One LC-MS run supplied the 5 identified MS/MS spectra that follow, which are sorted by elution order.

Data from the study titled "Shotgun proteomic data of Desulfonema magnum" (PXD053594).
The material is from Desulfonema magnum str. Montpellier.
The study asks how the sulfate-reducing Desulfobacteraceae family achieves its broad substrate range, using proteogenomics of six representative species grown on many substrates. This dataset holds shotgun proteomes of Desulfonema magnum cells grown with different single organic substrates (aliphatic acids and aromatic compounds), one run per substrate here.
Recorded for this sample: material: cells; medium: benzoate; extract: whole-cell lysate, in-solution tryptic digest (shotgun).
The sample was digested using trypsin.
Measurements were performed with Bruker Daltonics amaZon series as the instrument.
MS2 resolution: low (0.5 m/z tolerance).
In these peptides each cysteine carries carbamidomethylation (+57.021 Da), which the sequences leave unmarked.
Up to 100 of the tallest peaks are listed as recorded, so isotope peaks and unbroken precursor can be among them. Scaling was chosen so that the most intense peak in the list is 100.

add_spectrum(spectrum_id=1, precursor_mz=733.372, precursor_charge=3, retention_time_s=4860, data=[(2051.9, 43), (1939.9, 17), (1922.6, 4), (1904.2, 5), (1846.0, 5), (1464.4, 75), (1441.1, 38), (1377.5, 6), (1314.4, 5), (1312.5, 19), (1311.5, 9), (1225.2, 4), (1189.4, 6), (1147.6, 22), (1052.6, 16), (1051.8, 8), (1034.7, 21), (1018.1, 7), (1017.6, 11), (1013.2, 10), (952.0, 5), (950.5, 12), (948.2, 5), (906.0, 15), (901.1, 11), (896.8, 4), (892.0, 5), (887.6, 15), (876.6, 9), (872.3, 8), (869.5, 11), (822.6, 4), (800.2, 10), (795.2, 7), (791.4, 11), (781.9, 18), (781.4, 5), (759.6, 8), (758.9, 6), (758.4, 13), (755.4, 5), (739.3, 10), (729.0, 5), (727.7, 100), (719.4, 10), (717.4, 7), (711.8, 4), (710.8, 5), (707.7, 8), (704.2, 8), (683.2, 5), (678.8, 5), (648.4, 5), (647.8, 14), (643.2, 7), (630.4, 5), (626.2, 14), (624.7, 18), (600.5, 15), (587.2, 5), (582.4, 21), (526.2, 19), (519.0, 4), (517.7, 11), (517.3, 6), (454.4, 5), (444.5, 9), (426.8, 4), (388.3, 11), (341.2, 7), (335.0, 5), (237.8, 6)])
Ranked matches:
#1 AGLRPVLNETMEEGTPDKLK | confident, 99%
Modifications: none
Explained intensity: 51%
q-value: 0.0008
Protein's organism: Desulfonema magnum
Residues the ladder does not order: A1-R4, P5-L7, M11-E12, G14-T15, P16-D17, K18-L19
Peak labels:
ion	m/z
y3+	388.3
y5+	600.5
y7+	758.4
y8+	887.6
y8++	444.5
y10+	1147.6
y11++	624.7
y12+	1377.5
y16++	901.1
b7+	707.7
b9+	950.5
b10+	1051.8
b10++	526.2
b12+	1311.5
b15++	800.2
b17++	906.0
b19+	2051.9
y5-H2O+	582.4
y8-H2O+	869.5
y16-H2O++	892.0
y17-NH3+	1939.9
b10-NH3+	1034.7
b10-H2O++	517.3
b19-H2O++	1017.6
b15-NH3++ or b15-H2O++	791.4
p-H2O+++	727.7

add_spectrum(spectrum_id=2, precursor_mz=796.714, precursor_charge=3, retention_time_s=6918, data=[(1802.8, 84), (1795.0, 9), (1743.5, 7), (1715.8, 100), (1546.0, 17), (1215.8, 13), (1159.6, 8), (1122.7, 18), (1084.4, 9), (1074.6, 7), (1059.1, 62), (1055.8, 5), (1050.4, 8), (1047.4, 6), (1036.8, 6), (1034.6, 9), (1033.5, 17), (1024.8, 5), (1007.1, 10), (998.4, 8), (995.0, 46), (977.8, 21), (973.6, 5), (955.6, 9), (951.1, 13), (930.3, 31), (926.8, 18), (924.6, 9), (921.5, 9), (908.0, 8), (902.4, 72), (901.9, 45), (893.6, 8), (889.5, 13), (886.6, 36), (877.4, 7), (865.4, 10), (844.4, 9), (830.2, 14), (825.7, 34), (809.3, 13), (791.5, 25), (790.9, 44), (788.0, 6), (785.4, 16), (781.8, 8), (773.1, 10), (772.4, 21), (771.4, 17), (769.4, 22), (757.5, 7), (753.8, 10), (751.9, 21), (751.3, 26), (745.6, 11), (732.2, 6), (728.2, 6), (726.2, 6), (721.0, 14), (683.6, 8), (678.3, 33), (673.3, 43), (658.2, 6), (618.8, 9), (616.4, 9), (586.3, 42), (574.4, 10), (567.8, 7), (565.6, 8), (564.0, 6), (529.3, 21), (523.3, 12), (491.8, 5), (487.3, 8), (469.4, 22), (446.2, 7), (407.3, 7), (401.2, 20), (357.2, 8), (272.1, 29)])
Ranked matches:
#1 GDDLEKVEFPEEIDVSGQEPR | confident, 99%
Modifications: none
Explained intensity: 48%
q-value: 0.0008
Protein's organism: Desulfonema magnum
Residues the ladder does not order: G1-K6, P10-I13, Q18-E19, P20-R21
Peak labels:
ion	m/z
y2+	272.1
y4+	529.3
y5+	586.3
y6+	673.3
y7+	772.4
y12++	678.3
b6+	658.2
b7+	757.5
b8+	886.6
b9+	1033.5
b13++	751.3
b14++	809.3
b15+	1715.8
b16+	1802.8
b16++	901.9
b19++	1059.1
y3+ or b4+	401.2
y16++ or b17++	930.3
p-H2O+++	790.9
b9+ iso1	1034.6

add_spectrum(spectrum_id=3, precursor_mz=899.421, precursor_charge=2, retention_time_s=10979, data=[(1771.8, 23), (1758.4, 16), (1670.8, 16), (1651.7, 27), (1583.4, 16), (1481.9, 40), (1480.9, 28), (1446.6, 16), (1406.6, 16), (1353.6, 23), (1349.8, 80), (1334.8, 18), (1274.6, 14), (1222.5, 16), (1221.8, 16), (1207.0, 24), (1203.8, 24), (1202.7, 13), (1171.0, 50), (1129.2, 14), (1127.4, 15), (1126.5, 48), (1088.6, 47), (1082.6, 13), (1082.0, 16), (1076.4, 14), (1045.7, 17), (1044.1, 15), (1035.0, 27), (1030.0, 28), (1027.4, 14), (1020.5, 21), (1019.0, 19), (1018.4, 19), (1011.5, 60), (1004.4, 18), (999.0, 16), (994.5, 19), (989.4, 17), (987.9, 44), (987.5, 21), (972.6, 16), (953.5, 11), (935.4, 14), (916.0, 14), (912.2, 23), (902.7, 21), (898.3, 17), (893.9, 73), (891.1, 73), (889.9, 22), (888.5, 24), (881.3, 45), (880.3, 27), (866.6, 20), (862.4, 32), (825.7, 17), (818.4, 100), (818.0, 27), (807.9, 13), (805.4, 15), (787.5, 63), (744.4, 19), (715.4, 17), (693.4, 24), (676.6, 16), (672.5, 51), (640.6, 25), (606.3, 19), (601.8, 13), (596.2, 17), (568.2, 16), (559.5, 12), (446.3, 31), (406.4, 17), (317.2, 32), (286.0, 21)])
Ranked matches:
#1 YPGMFNWDDILELGK | confident, 99%
Modifications: none
Explained intensity: 31%
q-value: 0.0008
Protein's organism: Desulfonema magnum
Residues the ladder does not order: P2-M4, L13-G14
Peak labels:
ion	m/z
y3+	317.2
y4+	446.3
y5+	559.5
y6+	672.5
y7+	787.5
y8+	902.7
y9+	1088.6
y10+	1202.7
y10++	601.8
y11+	1349.8
y14++	818.0
b5+	596.2
b8+	1011.5
b9+	1126.5
b14+	1651.7
b6-NH3+	693.4
b10-NH3+	1222.5
a5+	568.2
b9+ iso1	1127.4

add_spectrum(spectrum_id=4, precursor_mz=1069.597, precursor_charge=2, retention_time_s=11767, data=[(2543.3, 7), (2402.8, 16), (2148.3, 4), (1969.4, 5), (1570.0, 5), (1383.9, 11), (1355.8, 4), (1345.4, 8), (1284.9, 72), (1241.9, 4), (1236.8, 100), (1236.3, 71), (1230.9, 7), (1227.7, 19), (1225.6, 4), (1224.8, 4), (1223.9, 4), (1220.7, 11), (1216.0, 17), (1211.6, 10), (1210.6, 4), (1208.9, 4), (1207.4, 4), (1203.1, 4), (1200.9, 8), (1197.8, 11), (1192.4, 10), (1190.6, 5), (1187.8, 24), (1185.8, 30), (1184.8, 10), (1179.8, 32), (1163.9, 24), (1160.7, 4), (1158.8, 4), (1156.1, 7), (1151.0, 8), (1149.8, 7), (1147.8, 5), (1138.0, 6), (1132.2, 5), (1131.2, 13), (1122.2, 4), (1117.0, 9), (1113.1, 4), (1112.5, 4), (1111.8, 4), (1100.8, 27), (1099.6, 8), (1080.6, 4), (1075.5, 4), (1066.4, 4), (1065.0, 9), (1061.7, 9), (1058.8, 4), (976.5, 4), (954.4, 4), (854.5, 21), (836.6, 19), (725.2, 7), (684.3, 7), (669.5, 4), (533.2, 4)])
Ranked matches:
#1 EGIASILAVPIVTAGNVVGAMR | fairly confident, 90%
Modifications: none
Explained intensity: 38%
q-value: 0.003
Protein's organism: Desulfonema magnum
Residues the ladder does not order: E1-L7, T13-V17, V18-R22
Peak labels:
ion	m/z
y5+	533.2
y12+	1187.8
y13+	1284.9
y14+	1383.9
b7+	684.3
b9+	854.5
b11+	1065.0
b12+	1163.9
b9-H2O+	836.6
a13+	1236.8

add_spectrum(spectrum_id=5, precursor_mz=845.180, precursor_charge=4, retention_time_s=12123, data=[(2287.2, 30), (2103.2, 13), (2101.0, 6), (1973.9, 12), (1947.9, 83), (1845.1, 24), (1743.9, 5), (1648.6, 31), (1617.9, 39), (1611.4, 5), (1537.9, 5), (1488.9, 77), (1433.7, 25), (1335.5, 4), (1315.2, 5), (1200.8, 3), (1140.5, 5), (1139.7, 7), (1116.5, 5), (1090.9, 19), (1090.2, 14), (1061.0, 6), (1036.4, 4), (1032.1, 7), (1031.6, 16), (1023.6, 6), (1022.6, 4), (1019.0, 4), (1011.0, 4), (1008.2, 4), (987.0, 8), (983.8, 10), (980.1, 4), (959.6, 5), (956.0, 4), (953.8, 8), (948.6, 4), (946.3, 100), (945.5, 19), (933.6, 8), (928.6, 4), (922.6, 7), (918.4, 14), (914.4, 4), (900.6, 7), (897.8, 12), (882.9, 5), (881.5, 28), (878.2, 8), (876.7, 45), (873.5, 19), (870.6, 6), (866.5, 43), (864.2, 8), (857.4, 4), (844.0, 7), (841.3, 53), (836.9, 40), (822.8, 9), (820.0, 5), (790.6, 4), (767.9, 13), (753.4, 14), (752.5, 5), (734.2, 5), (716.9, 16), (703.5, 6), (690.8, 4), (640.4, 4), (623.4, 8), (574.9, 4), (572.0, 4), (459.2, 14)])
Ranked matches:
#1 RADYFVPELGEGAEILEGSTDEVIEELIKR | fairly confident, 90%
Modifications: none
Explained intensity: 27%
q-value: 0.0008
Protein's organism: Desulfonema magnum
Residues the ladder does not order: A2-V6, P7-E8, G18-V23, I24-R30
Peak labels:
ion	m/z
y7+	900.6
y13+	1488.9
y14+	1617.9
y15++	866.5
y16++	922.6
y17++	987.0
y18++	1022.6
y19+	2101.0
y21+	2287.2
y22++	1200.8
y29++	1611.4
b6+	752.5
b10++	574.9
b13++	703.5
b14++	767.9
b17++	945.5
y5-H2O+	640.4
b16-NH3+	1743.9
b21-H2O++	1116.5